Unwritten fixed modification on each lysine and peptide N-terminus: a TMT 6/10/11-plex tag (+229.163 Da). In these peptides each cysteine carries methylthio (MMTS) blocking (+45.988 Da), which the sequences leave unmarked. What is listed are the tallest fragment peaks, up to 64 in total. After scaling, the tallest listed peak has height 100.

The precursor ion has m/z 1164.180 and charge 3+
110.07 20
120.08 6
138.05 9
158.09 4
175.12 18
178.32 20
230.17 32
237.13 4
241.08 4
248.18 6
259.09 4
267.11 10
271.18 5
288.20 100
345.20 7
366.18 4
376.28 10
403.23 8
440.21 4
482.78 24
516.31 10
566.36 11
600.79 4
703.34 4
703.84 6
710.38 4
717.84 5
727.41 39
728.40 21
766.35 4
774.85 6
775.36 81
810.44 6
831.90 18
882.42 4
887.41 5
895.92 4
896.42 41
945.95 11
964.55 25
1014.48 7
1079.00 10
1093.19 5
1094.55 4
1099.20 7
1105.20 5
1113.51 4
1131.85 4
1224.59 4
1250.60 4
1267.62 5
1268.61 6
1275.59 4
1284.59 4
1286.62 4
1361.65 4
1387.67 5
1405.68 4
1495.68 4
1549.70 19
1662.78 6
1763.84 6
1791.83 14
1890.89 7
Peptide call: DKFDSCSFDLEVHES[Phospho]TGTT[Phospho]PNIDIR
Match probability: 0.75
Could also be: DKFDSCSFDLEVHESTGT[Phospho]T[Phospho]PNIDIR - 0.10; DKFDSCSFDLEVHEST[Phospho]GTT[Phospho]PNIDIR - 0.10
The doubt is over which residue is modified.
Annotation, taking the likeliest candidate: 110.07: immonium H | 120.08: immonium F | 158.09: y1-NH3 | 175.12: y1 | 230.17: intact tag | 237.13: internal-VH | 267.11: internal-HE | 271.18: y2-NH3 | 288.20: y2 | 345.20: b1 | 366.18: internal-EVH | 403.23: y3 | 440.21: internal-PNID | 482.78: b4^2 | 516.31: y4 | 600.79: b6^2 | 710.38: y6-NH3 | 717.84: b8^2 | 727.41: y6 | 766.35: b9-H2O^2 | 775.36: b9^2 | 810.44: y7-H3PO4 | 831.90: b10^2 | 887.41: b11-H2O^2 | 896.42: b11^2 | 945.95: b12^2 | 964.55: b4 | 1014.48: b13^2 | 1079.00: b14^2 | 1113.51: b15-H3PO4^2 | 1495.68: b22-H3PO4^2 | 1549.70: b9 | 1662.78: b10 | 1763.84: a11 | 1791.83: b11 | 1890.89: b12

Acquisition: The sample was taken from Mus musculus. Conditions of this sample: strain: C57BL/6J; material: quadriceps muscle; extract: TiO2 phosphopeptide enrichment (acetyl-lysine flow-through); sex: female; mixed groups: young, aged, aged + Corylin, pooled reference. Cleavage enzyme: trypsin. The peptides were measured on Orbitrap Fusion Lumos.